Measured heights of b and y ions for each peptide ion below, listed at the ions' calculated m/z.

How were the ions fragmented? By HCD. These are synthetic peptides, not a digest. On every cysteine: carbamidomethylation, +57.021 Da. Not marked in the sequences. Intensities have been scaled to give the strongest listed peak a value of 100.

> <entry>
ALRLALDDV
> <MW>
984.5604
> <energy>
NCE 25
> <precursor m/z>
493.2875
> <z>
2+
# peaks
118.09	34 [y1]
185.13	9 [b2]
233.11	56 [y2]
319.72	5 [b6++]
341.23	11 [b3]
348.14	14 [y3]
377.23	9 [b7++]
434.75	45 [b8++]
454.31	8 [b4]
461.22	6 [y4]
525.35	36 [b5]
638.43	52 [b6]
645.35	4 [y6]
753.46	61 [b7]
801.45	11 [y7]
868.49	100 [b8]
//

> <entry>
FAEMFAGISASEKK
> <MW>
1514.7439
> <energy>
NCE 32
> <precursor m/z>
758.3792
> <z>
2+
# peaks
147.11	8 [y1]
219.11	77 [b2]
275.21	14 [y2]
348.16	88 [b3]
404.25	6 [y3]
445.75	2 [y9++]
479.20	15 [b4]
491.28	16 [y4]
519.28	7 [y10++]
562.32	12 [y5]
584.81	10 [y11++]
626.26	5 [b5]
649.35	49 [y6]
684.85	10 [y13++]
697.30	2 [b6]
754.32	2 [b7]
762.44	13 [y7]
819.46	86 [y8]
890.49	100 [y9]
1037.56	87 [y10]
1168.60	41 [y11]
1297.65	24 [y12]
1368.68	7 [y13]
//

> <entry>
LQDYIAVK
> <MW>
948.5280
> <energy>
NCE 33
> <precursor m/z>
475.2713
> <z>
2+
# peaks
147.11	37 [y1]
242.15	28 [b2]
246.18	34 [y2]
317.22	66 [y3]
357.18	9 [b3]
430.30	23 [y4]
520.24	10 [b4]
593.37	28 [y5]
708.39	100 [y6]
836.45	39 [y7]
//

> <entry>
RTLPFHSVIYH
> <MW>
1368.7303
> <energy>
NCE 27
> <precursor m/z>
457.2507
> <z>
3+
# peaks
156.08	71 [y1]
234.65	5 [b4++]
319.14	27 [y2]
371.24	36 [b3]
376.71	37 [b6++]
378.20	32 [y6++]
420.23	41 [b7++]
432.22	12 [y3]
468.29	2 [b4]
469.76	31 [b8++]
500.26	4 [y8++]
526.31	39 [b9++]
531.29	12 [y4]
607.84	11 [b10++]
615.36	100 [b5]
618.32	50 [y5]
752.42	2 [b6]
755.38	11 [y6]
902.45	1 [y7]
938.52	2 [b8]
1051.60	2 [b9]
//

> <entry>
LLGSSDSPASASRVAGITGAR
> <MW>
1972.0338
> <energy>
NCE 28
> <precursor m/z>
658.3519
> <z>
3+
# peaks
227.18	11 [b2]
284.20	3 [b3]
657.37	14 [y14++]
700.88	18 [y15++]
758.40	8 [y16++]
801.91	15 [y17++]
845.43	10 [y18++]
873.94	100 [y19++]
930.48	7 [y20++]
//

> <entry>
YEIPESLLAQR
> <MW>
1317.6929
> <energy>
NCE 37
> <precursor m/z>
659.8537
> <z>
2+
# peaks
175.12	9 [y1]
293.11	79 [b2]
303.18	3 [y2]
374.21	8 [y3]
406.20	1 [b3]
457.26	13 [y8++]
487.30	9 [y4]
600.38	6 [y5]
687.41	33 [y6]
816.46	17 [y7]
913.51	100 [y8]
1026.59	9 [y9]
1155.64	1 [y10]
//

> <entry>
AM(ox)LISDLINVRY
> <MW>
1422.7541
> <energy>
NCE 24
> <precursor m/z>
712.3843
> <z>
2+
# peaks
219.08	64 [b2]
332.16	82 [b3]
338.18	26 [y2]
437.25	8 [y3]
445.25	38 [b4]
532.28	6 [b5]
551.29	35 [y4]
603.35	5 [y10++]
621.85	14 [b11++]
647.31	8 [b6]
664.38	22 [y5]
676.87	5 [y11++]
760.39	12 [b7]
777.46	13 [y6]
873.48	9 [b8]
892.49	18 [y7]
979.52	100 [y8]
987.52	2 [b9]
1086.59	6 [b10]
1092.60	35 [y9]
1205.69	37 [y10]
//

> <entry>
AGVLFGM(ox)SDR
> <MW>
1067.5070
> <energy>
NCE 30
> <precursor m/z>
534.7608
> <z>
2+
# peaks
129.07	3 [b2]
175.12	9 [y1]
228.13	75 [b3]
290.15	2 [y2]
341.22	13 [b4]
364.66	8 [y6++]
377.18	5 [y3]
421.20	16 [y7++]
470.73	1 [y8++]
488.29	2 [b5]
524.21	5 [y4]
581.23	78 [y5]
728.30	100 [y6]
841.39	38 [y7]
940.46	1 [y8]
997.48	1 [y9]
//

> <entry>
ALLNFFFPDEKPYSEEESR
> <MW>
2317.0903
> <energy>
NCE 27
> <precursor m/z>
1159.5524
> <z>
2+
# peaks
262.15	5 [y2]
412.26	5 [b4]
559.32	10 [b5]
706.39	10 [b6]
733.33	10 [y12++]
736.31	5 [y6]
806.86	15 [y13++]
853.46	5 [b7]
953.93	20 [y15++]
996.43	40 [y8]
1010.95	20 [y16++]
1067.49	20 [y17++]
1124.52	15 [y9]
1253.56	20 [y10]
1465.64	100 [y12]
1612.71	35 [y13]
1759.78	20 [y14]
1906.85	5 [y15]
//

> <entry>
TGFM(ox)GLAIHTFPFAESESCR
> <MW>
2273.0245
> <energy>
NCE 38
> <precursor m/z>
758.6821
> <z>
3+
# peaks
159.08	16 [b2]
175.12	28 [y1]
306.14	25 [b3]
335.15	6 [y2]
422.18	24 [y3]
453.18	6 [b4]
472.74	3 [b9++]
541.73	3 [y9++]
551.22	8 [y4]
638.26	45 [y5]
767.30	26 [y6]
838.34	46 [y7]
944.47	3 [b9]
985.40	31 [y8]
1082.46	100 [y9]
1192.58	2 [b11]
1229.53	29 [y10]
1330.57	24 [y11]
1467.63	9 [y12]
//

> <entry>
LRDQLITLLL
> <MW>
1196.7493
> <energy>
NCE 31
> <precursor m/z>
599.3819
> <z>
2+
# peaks
132.10	10 [y1]
245.19	46 [y2]
313.68	2 [b5++]
358.27	2 [y3]
370.23	5 [b6++]
420.75	32 [b7++]
459.32	1 [y4]
477.29	12 [b8++]
513.28	3 [b4]
533.83	1 [b9++]
626.36	14 [b5]
739.45	25 [b6]
840.49	56 [b7]
953.58	100 [b8]
1066.66	16 [b9]
//